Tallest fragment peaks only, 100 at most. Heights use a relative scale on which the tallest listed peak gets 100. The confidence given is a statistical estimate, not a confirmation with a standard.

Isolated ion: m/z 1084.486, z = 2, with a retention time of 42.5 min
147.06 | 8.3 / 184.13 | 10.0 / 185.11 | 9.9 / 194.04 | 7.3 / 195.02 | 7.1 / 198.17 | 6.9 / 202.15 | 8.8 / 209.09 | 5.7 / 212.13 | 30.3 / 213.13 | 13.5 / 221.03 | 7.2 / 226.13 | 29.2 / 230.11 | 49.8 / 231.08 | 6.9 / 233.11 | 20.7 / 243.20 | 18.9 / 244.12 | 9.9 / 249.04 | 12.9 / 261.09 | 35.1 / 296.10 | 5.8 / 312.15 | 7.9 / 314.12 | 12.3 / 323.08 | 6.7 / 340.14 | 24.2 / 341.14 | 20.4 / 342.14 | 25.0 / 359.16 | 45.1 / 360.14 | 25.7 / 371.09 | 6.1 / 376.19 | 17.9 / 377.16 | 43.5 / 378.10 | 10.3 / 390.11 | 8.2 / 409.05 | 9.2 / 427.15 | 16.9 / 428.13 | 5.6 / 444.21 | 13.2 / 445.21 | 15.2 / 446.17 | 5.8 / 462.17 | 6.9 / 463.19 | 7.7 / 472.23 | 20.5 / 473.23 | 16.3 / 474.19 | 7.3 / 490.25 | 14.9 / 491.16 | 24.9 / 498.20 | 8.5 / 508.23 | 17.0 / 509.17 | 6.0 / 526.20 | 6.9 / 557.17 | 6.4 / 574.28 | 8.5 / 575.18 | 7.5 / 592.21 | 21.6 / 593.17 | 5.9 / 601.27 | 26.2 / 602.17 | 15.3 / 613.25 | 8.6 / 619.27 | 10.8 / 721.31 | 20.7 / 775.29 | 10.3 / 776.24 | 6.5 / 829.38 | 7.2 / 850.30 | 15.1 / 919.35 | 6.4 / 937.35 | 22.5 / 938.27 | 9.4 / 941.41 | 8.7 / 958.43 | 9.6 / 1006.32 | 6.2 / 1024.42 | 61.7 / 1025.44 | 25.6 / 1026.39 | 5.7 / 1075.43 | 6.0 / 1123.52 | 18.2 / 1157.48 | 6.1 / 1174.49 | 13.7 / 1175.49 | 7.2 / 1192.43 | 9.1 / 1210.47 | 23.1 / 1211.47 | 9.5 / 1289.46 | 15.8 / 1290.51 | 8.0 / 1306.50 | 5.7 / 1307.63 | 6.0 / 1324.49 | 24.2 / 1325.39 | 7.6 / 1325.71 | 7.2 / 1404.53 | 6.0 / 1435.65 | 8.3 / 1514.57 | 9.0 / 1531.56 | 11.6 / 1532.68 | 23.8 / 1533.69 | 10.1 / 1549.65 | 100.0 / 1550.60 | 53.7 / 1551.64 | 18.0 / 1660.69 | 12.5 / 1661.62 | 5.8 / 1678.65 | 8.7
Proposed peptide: QTFLEPQNSVSSEETDDNK
Est. probability: 0.99
Mods: none; Theoretical neutral mass: 2166.9553 Da; Cleavages seen: 16 of 18; Neutral mass: 2166.957 Da
Fragment ions: 147.06 = y1; 261.09 = y2; 376.19 = y3; 491.16 = y4; 592.21 = y5; 721.31 = y6; 850.30 = y7; 937.35 = y8; 1024.42 = y9; 1123.52 = y10; 1210.47 = y11; 1324.49 = y12; 1549.65 = y14; 775.29 = y14^2+; 1678.65 = y15; 230.11 = b2; 377.16 = b3; 490.25 = b4; 619.27 = b5; 958.43 = b8; 243.20 = y2-18; 574.28 = y5-18; 919.35 = y8-18; 1006.32 = y9-18; 1192.43 = y11-18; 1306.50 = y12-18; 1307.63 = y12-17; 212.13 = b2-18; 359.16 = b3-18; 472.23 = b4-18; 601.27 = b5-18; 941.41 = b8-17; 202.15 = a2; 462.17 = a4; 1660.69 = b15-17 or y15-18; 1075.43 = precursor-18^2+; 378.10 = b3 iso1; 593.17 = y5 iso1; 938.27 = y8 iso1; 1025.44 = y9 iso1; 1211.47 = y11 iso1; 1325.39 = y12 iso1; 1550.60 = y14 iso1

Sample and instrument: Digestion protease: trypsin. Which fragmentation method? HCD. Low-resolution MS/MS; allow 0.5 m/z on fragment masses.